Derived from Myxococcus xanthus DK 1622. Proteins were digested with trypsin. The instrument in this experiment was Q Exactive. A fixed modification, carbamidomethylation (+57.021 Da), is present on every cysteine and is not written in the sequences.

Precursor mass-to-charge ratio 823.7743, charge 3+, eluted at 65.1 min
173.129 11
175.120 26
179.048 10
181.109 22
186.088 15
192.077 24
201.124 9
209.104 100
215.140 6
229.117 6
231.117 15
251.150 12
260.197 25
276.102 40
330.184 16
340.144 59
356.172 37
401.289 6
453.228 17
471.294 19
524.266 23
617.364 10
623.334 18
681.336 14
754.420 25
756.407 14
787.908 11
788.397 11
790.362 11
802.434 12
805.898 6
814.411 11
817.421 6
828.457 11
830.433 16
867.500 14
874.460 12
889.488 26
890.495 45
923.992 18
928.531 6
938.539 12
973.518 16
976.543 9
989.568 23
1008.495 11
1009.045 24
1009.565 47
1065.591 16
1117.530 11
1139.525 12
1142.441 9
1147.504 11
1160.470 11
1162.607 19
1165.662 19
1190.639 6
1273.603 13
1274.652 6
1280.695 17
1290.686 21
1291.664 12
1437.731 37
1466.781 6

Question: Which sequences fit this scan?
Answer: MAHLAVVGSHSVN(+0.98)GVAALHTDLLR
Est. probability: 0.99

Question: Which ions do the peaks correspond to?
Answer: 175.120 y1, 340.144 b3, 401.289 y3, 453.228 b4, 524.266 b5, 617.364 y5, 623.334 b6, 681.336 b14^2+, 754.420 y6, 802.434 y15^2+, 867.500 y7, 874.460 y17^2+, 923.992 y18^2+, 938.539 y8, 973.518 y19^2+, 1009.045 y20^2+, 1009.565 y9, 1065.591 y21^2+, 1165.662 y11, 1280.695 y12, 1466.781 y14